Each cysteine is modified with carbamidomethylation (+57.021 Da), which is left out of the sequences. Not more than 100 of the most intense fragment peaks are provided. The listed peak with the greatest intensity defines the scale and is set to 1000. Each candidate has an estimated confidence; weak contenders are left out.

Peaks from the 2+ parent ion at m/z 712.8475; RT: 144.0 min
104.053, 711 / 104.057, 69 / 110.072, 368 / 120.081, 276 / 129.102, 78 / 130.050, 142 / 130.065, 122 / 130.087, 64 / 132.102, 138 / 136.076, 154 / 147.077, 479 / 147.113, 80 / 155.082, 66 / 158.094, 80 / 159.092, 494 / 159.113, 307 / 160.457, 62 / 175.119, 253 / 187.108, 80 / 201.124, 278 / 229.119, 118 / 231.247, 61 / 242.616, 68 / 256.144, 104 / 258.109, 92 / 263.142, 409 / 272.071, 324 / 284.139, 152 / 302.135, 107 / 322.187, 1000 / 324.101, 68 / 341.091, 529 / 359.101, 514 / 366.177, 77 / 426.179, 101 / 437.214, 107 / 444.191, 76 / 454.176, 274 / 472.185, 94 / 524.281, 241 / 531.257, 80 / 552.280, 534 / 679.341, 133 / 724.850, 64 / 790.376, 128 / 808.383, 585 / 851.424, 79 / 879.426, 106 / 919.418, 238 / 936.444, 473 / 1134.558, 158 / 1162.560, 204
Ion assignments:
104.053,imm M
110.072,imm H
132.102,y1
159.092,imm W
159.113,a2
187.108,b2
263.142,y2
302.135,b3
366.177,int DLH
524.281,a5
552.280,b5
851.424,a8
879.426,b8
1134.558,a10
1162.560,b10
Peptide candidates: {"SVDLHPTEPWML": "firm"}
Formula: C65H97N15O19S; Theoretical neutral mass: 1423.6806 Da; Precursor error: -0.1 ppm; Cleavages seen: 6 of 11; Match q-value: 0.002; Source protein: Coatomer subunit beta' (COPB2, P35606); Species: Homo sapiens; Stretches of unproven order: S1-V2, L4-H5, P6-E8, P9-W10

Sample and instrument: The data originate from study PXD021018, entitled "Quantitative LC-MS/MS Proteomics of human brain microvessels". Sampled organism(s): Homo sapiens. The proteins underwent trypsin digestion. Spectra from Q Exactive HF, fragmentation method HCD.